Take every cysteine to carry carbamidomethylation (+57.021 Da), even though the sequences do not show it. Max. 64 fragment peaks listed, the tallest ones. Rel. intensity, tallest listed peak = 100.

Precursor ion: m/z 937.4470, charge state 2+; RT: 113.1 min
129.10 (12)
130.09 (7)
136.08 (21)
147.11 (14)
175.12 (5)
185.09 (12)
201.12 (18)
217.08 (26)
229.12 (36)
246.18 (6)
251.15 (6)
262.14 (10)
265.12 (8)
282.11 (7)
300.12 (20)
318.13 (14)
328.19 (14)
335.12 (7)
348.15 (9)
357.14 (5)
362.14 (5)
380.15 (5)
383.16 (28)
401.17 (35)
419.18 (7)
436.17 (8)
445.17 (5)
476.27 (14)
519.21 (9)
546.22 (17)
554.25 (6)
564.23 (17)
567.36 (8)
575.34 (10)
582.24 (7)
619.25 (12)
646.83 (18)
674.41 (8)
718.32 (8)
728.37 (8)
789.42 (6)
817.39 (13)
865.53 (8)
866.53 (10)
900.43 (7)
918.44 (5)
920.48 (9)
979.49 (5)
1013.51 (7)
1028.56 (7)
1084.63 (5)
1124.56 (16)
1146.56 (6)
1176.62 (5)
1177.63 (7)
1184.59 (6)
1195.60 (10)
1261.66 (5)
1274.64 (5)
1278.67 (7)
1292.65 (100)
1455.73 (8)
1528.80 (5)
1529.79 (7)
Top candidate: TDTTYPAGFMDVVTIDK (99%)
Elemental formula: C83H128N18O29S | Calculated monoisotopic mass: 1872.8815 Da | Precursor error: -1.1 ppm | Bonds covered: 13 of 16 | Protein match: 40S ribosomal protein S4 (NEMVEDRAFT_v1g173646, A7SRV8) | Residues: 78-94 | Neutral mass: 1872.879 Da
Peak identities: 129.10: y1-18, 130.09: y1-17, 136.08: Imm-Y, 147.11: y1, 201.12: int VT, 217.08: b2, 229.12: int ID, 262.14: y2, 265.12: int TY, 300.12: b3-18, 318.13: b3, 401.17: b4-18, 419.18: b4, 476.27: y4, 554.25: a5, 564.23: b5-18, 575.34: y5, 582.24: b5, 619.25: int PAGFMD, 646.83: y12^2, 674.41: y6, 728.37: y13^2, 789.42: y7, 920.48: y8, 1124.56: y10, 1195.60: y11, 1274.64: y12-18, 1292.65: y12, 1455.73: y13

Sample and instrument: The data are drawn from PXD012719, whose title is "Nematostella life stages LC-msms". Species sampled: Nematostella vectensis. Digestion: trypsin. Mass spectrometer Q Exactive, fragmentation HCD.